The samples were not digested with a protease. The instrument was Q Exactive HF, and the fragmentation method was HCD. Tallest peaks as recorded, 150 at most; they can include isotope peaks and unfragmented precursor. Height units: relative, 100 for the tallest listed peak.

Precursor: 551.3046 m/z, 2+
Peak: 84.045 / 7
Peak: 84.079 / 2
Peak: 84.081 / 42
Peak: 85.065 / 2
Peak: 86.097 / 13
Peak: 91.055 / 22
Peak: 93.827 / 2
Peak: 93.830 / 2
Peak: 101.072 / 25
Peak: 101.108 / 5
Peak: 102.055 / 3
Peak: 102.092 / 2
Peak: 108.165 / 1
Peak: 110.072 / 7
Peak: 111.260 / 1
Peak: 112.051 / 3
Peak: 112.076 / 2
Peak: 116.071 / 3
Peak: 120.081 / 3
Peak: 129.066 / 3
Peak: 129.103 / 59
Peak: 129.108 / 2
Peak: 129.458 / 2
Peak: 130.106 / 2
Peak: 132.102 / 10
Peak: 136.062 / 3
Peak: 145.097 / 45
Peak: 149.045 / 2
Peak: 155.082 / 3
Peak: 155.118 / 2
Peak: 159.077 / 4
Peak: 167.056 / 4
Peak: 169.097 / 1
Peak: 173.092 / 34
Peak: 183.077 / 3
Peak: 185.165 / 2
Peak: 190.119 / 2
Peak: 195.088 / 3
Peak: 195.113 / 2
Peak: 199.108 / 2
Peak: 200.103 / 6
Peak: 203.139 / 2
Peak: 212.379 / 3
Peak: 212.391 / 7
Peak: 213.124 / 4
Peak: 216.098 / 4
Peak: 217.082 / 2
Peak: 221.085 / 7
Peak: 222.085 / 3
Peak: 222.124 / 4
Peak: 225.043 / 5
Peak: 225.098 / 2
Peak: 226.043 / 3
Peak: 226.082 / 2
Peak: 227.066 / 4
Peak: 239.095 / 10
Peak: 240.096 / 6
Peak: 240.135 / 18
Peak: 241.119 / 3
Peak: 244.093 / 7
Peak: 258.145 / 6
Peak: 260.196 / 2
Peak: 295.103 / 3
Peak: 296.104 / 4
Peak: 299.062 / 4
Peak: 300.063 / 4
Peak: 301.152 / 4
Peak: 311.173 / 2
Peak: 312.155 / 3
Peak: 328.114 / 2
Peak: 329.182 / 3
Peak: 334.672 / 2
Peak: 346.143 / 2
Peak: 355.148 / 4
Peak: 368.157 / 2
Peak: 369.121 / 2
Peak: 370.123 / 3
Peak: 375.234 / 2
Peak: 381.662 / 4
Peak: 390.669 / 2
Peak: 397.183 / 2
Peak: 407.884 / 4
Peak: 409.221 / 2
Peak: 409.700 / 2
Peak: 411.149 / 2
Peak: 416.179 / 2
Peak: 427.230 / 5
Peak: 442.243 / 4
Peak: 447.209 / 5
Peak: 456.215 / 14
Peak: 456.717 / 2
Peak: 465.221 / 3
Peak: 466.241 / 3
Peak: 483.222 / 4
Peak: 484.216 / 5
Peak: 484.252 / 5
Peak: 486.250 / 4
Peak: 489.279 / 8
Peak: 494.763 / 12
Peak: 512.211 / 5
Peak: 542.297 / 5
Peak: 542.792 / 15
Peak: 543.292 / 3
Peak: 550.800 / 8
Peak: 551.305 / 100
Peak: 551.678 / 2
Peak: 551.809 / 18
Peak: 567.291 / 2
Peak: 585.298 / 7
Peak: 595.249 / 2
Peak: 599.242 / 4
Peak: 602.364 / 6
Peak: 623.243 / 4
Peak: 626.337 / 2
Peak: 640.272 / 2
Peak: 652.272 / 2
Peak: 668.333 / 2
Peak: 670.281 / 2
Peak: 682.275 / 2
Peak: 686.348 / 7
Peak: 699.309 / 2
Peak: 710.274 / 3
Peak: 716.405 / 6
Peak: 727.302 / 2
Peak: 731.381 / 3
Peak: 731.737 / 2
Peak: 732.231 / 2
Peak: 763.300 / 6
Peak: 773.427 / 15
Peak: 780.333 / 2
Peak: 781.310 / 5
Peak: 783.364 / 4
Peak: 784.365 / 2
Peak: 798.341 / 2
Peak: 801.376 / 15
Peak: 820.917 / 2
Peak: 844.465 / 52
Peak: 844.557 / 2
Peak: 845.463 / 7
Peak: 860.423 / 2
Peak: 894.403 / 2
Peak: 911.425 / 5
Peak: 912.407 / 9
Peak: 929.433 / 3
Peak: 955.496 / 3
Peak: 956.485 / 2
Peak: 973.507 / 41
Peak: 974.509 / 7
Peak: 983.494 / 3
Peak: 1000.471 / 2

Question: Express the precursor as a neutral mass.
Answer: Using (m/z − 1.00728) × 2, the mass is 1100.595 Da.

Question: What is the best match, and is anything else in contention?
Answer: KEAGNINRSL
P(correct): 0.99

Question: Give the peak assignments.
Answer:
84.045: Imm-E-H2O
84.081: Imm-K-NH3
86.097: Imm-L/I
101.108: a1
102.055: Imm-E
132.102: y1
240.135: b2-H2O
241.119: b2-NH3
258.145: b2
311.173: b3-H2O
312.155: b3-NH3
329.182: b3
375.234: y3
442.243: b8++
483.222: b5-NH3
489.279: y4
542.297: prec-H2O++
542.792: prec-NH3++
543.292: prec-NH3++ iso1
551.305: prec++
551.809: prec++ iso1
602.364: y5
716.405: y6
773.427: y7
844.465: y8
845.463: y8 iso1
955.496: y9-H2O
956.485: y9-NH3
973.507: y9
974.509: y9 iso1
Further peaks fit a co-eluting peptide: TAQDTTGHSAL (2+, m/z 551.26): b2 173.092, y2 203.139, b3 301.152, b4 416.179, y4 427.230, y5 484.252, y6 585.298, y7 686.348, y8 801.376, y9 929.433, y10 1000.471